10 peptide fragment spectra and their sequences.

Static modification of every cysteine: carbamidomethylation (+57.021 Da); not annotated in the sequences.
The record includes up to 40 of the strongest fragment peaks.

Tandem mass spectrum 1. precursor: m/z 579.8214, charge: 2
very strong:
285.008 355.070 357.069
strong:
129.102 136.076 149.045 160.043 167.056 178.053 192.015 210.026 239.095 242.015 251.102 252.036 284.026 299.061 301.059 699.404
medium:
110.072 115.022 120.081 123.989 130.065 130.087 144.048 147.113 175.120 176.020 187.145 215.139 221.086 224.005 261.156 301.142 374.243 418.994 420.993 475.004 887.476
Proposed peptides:
1) GTLTSPEVLNK (probable)
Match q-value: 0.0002
Peak annotations: y1 = 147.113, y2 = 261.156, y3 = 374.243, y6 = 699.404, y8 = 887.476, y1-H2O = 129.102, y1-NH3 = 130.087

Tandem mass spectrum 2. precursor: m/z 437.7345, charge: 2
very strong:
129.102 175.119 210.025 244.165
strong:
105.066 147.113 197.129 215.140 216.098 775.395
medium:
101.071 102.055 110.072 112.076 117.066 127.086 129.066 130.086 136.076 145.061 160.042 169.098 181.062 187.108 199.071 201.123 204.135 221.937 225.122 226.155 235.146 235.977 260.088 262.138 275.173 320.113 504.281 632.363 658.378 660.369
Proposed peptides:
1) SGDIQVAGK (probable)
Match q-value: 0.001
Peak annotations: y1 = 147.113, y2 = 204.135, y3 = 275.173, b2 = 145.061, b3 = 260.088, y1-H2O = 129.102, y1-NH3 = 130.086, y2-NH3 = 187.108, a2 = 117.066, immonium Q = 101.071

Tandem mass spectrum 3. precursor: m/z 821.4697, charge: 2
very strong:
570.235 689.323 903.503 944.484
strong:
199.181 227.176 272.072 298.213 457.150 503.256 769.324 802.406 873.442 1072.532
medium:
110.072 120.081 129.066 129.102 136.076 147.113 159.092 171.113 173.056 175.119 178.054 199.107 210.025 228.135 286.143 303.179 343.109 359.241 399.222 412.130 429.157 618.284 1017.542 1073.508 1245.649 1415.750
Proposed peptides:
1) IIAVDINPGKFDIAR (secure)
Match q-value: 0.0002
Peak annotations: y1 = 175.119, y3 = 359.241, y8 = 903.503, y9 = 1017.542, y11 = 1245.649, y13 = 1415.750, b2 = 227.176, b3 = 298.213, a2 = 199.181, int IAVD = 399.222, immonium F = 120.081

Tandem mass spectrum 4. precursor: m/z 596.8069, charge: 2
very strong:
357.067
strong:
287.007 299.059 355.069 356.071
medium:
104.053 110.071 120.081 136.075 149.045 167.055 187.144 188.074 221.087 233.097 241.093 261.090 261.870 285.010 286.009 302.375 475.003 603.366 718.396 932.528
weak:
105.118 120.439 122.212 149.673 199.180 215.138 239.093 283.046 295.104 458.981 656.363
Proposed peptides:
1) METLDLLAMR (probable)
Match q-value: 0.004
Peak annotations: y5 = 603.366, y6 = 718.396, y8 = 932.528, b2 = 261.090, a2 = 233.097, immonium M = 104.053

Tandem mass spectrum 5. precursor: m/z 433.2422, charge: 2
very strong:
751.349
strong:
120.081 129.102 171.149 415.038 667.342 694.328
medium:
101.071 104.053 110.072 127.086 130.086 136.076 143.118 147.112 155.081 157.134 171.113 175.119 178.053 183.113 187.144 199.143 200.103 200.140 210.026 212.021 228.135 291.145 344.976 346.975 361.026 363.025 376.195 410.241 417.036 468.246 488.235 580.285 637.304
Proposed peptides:
1) VVAQFSSK (probable)
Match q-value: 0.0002
Peak annotations: y1 = 147.112, y4 = 468.246, y6 = 667.342, b2 = 199.143, y1-H2O = 129.102, y1-NH3 = 130.086, a2 = 171.149, immonium Q = 101.071, immonium F = 120.081

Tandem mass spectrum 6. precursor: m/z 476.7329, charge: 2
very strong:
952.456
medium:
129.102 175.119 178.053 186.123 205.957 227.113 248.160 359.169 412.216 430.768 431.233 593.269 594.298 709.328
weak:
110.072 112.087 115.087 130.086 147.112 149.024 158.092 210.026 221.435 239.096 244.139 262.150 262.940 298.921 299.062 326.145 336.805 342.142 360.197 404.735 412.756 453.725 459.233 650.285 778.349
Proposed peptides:
1) SRDYAGQR (secure)
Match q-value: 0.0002
Peak annotations: y1 = 175.119, y3 = 360.197, y4 = 431.233, y5 = 594.298, y6 = 709.328, b2 = 244.139, b3 = 359.169, b5 = 593.269, b6 = 650.285, b7 = 778.349, y1-NH3 = 158.092, b2-NH3 = 227.113, b3-NH3 = 342.142, precursor = 952.456, immonium R-NH3 = 112.087

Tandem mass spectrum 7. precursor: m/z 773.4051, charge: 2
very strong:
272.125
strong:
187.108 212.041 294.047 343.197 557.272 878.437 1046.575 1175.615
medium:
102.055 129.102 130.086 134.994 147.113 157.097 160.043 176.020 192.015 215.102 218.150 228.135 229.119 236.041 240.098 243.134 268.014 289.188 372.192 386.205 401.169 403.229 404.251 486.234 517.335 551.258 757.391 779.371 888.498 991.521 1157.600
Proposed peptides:
1) VGDVEGTIEEIGTVK (secure)
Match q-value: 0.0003
Peak annotations: y1 = 147.113, y4 = 404.251, y5 = 517.335, y8 = 888.498, y10 = 1046.575, y11 = 1175.615, b2 = 157.097, b3 = 272.125, y1-NH3 = 130.086, y11-H2O = 1157.600, a2 = 129.102, int GDVE = 401.169, immonium E = 102.055

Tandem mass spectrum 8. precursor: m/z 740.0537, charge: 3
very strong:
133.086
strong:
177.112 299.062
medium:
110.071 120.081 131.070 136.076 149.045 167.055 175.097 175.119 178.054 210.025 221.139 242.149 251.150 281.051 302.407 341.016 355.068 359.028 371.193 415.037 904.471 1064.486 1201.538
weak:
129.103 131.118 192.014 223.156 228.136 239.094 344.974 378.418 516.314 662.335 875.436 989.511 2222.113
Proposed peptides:
1) IQEVHLLAIHCLCDLIDR (probable)
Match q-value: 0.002
Peak annotations: y1 = 175.119, y4 = 516.314, y8 = 1064.486, y9 = 1201.538, b2 = 242.149, b3 = 371.193, immonium H = 110.071

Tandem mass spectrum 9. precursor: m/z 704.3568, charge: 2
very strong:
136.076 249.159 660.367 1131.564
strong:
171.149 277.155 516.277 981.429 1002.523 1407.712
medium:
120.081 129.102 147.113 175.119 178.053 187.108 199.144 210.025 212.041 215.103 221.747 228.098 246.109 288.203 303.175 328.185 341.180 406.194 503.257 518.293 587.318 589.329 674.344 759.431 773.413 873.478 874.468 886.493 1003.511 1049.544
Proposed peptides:
1) YLEENVAATELR (secure)
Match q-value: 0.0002
Peak annotations: y1 = 175.119, y2 = 288.203, y4 = 518.293, y5 = 589.329, y6 = 660.367, y7 = 759.431, y8 = 873.478, y9 = 1002.523, y10 = 1131.564, b2 = 277.155, b3 = 406.194, a2 = 249.159, precursor = 1407.712, immonium Y = 136.076

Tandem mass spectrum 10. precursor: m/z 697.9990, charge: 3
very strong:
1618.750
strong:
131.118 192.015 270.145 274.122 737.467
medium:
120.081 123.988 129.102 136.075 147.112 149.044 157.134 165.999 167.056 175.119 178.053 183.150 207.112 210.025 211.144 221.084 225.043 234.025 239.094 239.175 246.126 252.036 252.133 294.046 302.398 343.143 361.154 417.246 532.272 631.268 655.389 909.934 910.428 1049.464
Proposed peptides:
1) LCSIPLFPDMRDDDIER (secure)
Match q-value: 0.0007
Peak annotations: y1 = 175.119, y3 = 417.246, y4 = 532.272, y8 = 1049.464, y13 = 1618.750, y15²⁺ = 909.934, b2 = 274.122, b3 = 361.154, b3-H2O = 343.143, a2 = 246.126, immonium F = 120.081, y15²⁺ M+1 = 910.428

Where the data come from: Proteins were cut into peptides with trypsin. The mass spectrometer used for acquisition was Orbitrap Fusion. Charge deconvolution was applied to those fragments whose charge was readable.